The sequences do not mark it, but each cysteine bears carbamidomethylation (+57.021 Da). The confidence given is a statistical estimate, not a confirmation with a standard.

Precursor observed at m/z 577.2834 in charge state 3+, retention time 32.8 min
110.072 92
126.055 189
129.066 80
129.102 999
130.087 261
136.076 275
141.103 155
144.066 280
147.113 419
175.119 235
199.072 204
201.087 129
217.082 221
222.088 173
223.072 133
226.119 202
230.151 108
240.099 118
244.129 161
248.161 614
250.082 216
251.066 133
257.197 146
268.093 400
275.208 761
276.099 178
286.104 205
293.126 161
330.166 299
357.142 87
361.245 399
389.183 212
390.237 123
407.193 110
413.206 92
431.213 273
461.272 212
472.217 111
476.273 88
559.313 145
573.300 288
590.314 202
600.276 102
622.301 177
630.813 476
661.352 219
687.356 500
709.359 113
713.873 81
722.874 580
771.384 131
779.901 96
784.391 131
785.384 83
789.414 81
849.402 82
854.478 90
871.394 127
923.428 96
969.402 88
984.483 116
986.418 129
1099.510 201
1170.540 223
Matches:
1. [Acetyl]-ENAIDRAEQAEADKK | weak
2. [Acetyl]-ENALDRAEQAEADKK | weak
Peak identities under the best match:
129.102  y1-H2O
275.208  y2
722.874  y13++
687.356  y12++
630.813  y11++
147.113  y1
268.093  b2-H2O
573.300  y10++
144.066  a1
130.087  y1-NH3
661.352  y6
461.272  y4
286.104  b2
590.314  y5
622.301  y11-NH3++
244.129  internal DK
257.197  y2-H2O
771.384  y14-NH3++
201.087  internal AE
390.237  y3
472.217  internal DRAE
923.428  b8-H2O
779.901  y14++
357.142  b3
713.873  y13-H2O++
789.414  y7

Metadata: organism=Homo sapiens. Experimental condition: clinical group: histologically normal; time: adult; material: prostate; extract: SDS-PAGE gel protein fractionation; method: gel fractionation, LTQ Orbitrap Elite; fraction: 16. The protein sample was treated with trypsin for digestion. The data were collected using HCD fragmentation.